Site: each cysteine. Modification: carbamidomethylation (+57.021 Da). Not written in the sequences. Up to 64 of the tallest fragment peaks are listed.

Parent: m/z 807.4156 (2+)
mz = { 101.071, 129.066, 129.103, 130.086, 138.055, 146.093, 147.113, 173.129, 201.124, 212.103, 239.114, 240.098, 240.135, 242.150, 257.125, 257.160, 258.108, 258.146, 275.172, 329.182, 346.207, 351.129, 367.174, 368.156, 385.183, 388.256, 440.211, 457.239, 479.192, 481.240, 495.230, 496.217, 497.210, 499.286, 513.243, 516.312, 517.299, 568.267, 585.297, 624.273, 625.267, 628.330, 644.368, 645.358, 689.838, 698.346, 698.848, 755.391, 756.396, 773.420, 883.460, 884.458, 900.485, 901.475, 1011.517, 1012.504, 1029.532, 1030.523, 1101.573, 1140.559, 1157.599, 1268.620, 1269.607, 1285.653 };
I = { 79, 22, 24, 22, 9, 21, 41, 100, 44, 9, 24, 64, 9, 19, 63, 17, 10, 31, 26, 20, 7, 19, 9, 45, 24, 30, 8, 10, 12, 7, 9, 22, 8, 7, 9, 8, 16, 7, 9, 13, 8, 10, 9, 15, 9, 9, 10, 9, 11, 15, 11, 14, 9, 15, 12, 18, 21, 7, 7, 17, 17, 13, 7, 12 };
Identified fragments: y1 +K (147.11) | y2 +Q (275.17) | y3 +L (388.26) | y4 +Q[Deamidated] (517.30) | y5 +Q (645.36) | y6 +Q (773.42) | y7 +Q (901.48) | y8 +Q (1029.53) | y9 +Q (1157.60) | y10 +Q (1285.65) | b2 +SL (201.12) | b3 +Q (329.18) | b4 +Q (457.24) | b5 +Q (585.30) | y1-H2O (129.10) | y1-NH3 (130.09) | y2-H2O (257.16) | y2-NH3 (258.15) | y4-H2O (499.29) | y5-NH3 (628.33) | y6-NH3 (756.40) | y8-NH3 (1012.50) | y9-NH3 (1140.56) | y10-NH3 (1268.62) | y11-NH3++ (698.85) | y12-NH3++ (755.39) | b4-NH3 (440.21) | a2 (173.13) | internal LQ (242.15) | internal QQ (257.13) | internal QQ[Deamidated] (258.11) | internal QQQ (385.18) | internal QQQQ (513.24) | imm(Q) (101.07)
Rank 1: SLQQQQQQQQ[Deamidated]LQK
Posterior probability: 0.85
Other contenders: SLQQQQQQQ[Deamidated]QLQK - 0.15
The peaks do not settle the modification site.
Elemental formula: C66H112N22O25
Calculated monoisotopic mass: 1612.8169 Da
Bonds covered: 11 of 12
Taxon: Homo sapiens
Neutral mass: 1612.817 Da

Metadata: The sample was sourced from Homo sapiens. Conditions of this sample: run type: fraction series; material: post-mortem brain tissue; clinical group: dementia; fraction: ERLIC fraction 07. The peptides result from digestion with trypsin. Precursor fragmentation: HCD.